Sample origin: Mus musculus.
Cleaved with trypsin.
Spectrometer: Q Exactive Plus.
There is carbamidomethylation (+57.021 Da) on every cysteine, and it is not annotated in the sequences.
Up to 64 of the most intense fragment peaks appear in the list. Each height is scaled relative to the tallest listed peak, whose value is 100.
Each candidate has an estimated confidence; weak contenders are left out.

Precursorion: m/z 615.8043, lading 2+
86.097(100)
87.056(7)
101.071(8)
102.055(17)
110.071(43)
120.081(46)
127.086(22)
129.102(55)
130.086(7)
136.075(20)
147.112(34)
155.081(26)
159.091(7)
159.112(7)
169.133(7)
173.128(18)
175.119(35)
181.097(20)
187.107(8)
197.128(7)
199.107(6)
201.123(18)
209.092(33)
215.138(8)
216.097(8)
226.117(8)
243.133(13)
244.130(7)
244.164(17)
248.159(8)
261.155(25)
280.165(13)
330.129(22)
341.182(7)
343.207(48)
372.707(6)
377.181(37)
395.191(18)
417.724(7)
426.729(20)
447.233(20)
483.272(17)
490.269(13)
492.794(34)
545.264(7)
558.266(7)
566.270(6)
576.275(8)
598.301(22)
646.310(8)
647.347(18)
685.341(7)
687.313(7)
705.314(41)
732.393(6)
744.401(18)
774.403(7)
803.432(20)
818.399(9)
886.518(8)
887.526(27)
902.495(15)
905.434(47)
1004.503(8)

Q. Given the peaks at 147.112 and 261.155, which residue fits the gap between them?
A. Taking the difference yields 114.043, in agreement with asparagine (N), residue mass 114.043.

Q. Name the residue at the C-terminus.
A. K, lysine.

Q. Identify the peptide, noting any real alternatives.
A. EPVSLEEWNK
Probability correct: 0.99

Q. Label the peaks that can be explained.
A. 147.11: y1, 261.16: y2, 447.23: y3, 576.28: y4, 705.31: y5, 818.40: y6, 905.43: y7, 1004.50: y8, 129.10: y1-H2O, 130.09: y1-NH3, 244.13: y2-NH3, 558.27: y4-H2O, 687.31: y5-H2O, 209.09: b2-H2O, 395.19: b4-H2O, 102.06: a1, 199.11: a2, 86.10: immonium L/I, 87.06: immonium N, 159.09: immonium W
Another precursor seems to contribute: FRDFFNQNETSDPAR/3 at m/z 615.28, with 175.12: y1, 343.21: y3, 545.26: y5, 566.27: b4, 646.31: y6